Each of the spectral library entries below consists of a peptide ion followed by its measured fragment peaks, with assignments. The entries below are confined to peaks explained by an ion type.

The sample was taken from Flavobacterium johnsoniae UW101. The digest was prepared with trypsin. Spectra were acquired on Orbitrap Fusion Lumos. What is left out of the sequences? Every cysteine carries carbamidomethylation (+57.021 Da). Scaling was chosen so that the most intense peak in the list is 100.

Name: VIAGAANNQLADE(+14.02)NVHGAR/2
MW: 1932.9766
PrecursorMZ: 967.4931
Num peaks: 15
185.165 26 a(2)
200.103 12 int. AGA
213.159 27 b(2)
303.178 38 y(3)
440.237 59 y(4)
653.344 14 y(6)
796.406 59 y(7)
911.435 41 y(8)
958.992 14 parent-17(2+)
982.471 100 y(9)
1095.555 77 y(10)
1223.610 20 y(11)
1337.654 49 y(12)
1451.703 36 y(13)
1522.724 26 y(14)
Est. probability: 0.90